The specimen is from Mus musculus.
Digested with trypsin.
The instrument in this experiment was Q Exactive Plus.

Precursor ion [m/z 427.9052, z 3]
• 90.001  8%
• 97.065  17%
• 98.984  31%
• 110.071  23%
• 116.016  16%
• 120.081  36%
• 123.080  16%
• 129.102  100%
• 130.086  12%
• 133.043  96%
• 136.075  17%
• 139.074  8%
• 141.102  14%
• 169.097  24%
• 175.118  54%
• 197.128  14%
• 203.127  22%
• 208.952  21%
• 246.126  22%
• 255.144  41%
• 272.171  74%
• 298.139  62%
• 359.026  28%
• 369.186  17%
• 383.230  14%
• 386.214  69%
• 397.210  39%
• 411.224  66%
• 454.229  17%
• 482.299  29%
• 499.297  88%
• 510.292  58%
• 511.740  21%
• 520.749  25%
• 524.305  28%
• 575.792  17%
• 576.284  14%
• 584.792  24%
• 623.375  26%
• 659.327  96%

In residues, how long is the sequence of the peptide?
Peptide length = 11 residues.

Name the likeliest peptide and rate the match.
VPAELIC(+57.02)LNPR (0.99)

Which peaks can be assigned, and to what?
133.043 is Imm-C(cam), 141.102 is int PA-CO, 169.097 is int PA, 175.118 is y(1), 197.128 is b(2), 255.144 is y(2)-NH3, 272.171 is y(2), 298.139 is int PAE, 369.186 is y(3)-NH3, 386.214 is y(3), 397.210 is b(4), 411.224 is int PAEL, 482.299 is a(5), 499.297 is y(4), 510.292 is b(5), 524.305 is int PAELI, 623.375 is b(6), 659.327 is y(5)

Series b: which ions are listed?
b2, b4, b5 and b6.

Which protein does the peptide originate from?
WD repeat-containing protein 46 (Wdr46, Q9Z0H1), residues 508 to 518.

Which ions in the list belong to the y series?
y1, y2, y3, y4 and y5.

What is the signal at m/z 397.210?
The peak at m/z 397.210 is the ion b(4), which here means the first 4 residues (VPAE), charge 1+.